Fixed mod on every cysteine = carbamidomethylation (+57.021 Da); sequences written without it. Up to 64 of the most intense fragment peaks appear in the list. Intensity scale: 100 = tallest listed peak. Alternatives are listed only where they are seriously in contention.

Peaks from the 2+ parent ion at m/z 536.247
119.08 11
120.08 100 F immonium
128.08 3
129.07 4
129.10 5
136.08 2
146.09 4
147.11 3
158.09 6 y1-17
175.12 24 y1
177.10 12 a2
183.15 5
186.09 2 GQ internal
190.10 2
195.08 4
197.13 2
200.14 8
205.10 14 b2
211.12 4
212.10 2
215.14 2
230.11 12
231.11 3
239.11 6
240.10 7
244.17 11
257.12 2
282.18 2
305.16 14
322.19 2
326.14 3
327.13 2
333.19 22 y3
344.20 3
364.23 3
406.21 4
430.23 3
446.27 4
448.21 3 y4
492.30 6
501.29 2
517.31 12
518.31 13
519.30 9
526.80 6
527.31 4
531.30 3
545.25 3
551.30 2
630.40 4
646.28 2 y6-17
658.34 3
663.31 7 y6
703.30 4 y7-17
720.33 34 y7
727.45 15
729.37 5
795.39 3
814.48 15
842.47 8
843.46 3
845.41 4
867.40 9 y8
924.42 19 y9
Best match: FGFGQSDGTR (high, 99%)
PTMs: none | Monoisotopic mass: 1070.4781 Da | Cleavages seen: 7 of 9 | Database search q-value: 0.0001 | Measured neutral mass: 1070.479 Da
Apparently also in the isolation window: QQSPIAISAR, charge 2, m/z 535.80; its peaks: b2 257.12 | y4 446.27 | y5 517.31 | y6 630.40 | y7 727.45 | y8 814.48

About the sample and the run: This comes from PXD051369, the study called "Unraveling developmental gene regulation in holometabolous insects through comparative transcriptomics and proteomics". Sample species: Bombyx mori. Experimental condition: material: whole animal; time: pupa, day 3 post-pupation; stage: pupa. Protease: trypsin. Data were collected with HCD fragmentation on Orbitrap Exploris 480.